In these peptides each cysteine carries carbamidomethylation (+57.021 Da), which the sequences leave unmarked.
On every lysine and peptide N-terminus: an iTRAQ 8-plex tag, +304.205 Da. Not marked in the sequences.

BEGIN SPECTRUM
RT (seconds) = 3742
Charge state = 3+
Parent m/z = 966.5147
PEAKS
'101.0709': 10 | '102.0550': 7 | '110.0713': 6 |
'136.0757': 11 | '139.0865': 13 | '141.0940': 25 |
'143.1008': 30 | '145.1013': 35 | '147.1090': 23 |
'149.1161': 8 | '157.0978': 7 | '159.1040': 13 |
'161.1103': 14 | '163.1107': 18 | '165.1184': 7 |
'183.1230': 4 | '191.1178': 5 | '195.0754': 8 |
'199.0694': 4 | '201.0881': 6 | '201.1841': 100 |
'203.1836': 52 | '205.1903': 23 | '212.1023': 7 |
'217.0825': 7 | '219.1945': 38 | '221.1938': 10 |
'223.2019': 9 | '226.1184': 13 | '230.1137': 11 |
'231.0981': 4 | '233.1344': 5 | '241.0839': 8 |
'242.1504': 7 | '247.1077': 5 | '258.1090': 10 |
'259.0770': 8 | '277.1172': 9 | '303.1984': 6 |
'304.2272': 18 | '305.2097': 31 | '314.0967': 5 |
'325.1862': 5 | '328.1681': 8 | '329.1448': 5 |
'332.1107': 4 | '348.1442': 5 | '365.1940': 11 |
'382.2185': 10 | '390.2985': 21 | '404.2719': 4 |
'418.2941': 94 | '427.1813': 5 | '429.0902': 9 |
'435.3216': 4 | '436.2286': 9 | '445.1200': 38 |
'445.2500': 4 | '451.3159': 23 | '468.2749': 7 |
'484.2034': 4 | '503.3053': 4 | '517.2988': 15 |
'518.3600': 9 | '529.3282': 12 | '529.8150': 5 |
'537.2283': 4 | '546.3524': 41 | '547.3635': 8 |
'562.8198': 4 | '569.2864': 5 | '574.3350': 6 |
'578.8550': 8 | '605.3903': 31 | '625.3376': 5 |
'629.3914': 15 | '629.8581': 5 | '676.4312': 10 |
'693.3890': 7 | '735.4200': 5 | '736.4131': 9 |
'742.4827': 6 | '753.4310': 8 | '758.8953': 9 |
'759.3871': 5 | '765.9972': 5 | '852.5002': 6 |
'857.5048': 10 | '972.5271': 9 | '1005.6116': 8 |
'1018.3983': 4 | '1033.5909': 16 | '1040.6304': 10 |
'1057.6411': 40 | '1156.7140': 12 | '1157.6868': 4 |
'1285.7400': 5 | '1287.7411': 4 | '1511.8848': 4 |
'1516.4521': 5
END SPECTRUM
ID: IQM[Oxidation]LDDTQEAFEVPQRAPGK, good
Mods: oxidation on M3
Error: +0.3 ppm
Intensity explained: 35%
Bonds covered: 9 of 19
From protein: FERM, ARHGEF and pleckstrin domain-containing protein 1 (Farp1, F1LYQ8)
Location: 44-63
Order not shown by the fragments: L4-F11, P14-R16, P18-G19
Fragment ions:
mz,ion
101.0709,Q immonium
102.0550,E immonium
226.1184,int. APG
303.1984,y3++
305.2097,intact tag
314.0967,int. DDT-H2O
325.1862,int. VPQ
329.1448,int. QEA
332.1107,int. DDT
382.2185,int. PQR
390.2985,a1
418.2941,b1
451.3159,y1
518.3600,a2
529.3282,y7++
546.3524,b2
547.3635,b2 13C
578.8550,y8++
605.3903,y3
629.3914,b3-CH4SO
676.4312,y4
693.3890,b3
742.4827,b4-CH4SO
857.5048,b5-CH4SO
972.5271,b6-CH4SO
1057.6411,y7
1156.7140,y8
1285.7400,y9

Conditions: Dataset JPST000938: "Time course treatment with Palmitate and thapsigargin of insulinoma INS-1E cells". The sample was sourced from Rattus rattus. Sample details: material: INS-1E insulinoma cells; strain: INS-1E. Digest: trypsin. The mass spectrometer used was LTQ Orbitrap Velos, with HCD as the fragmentation method.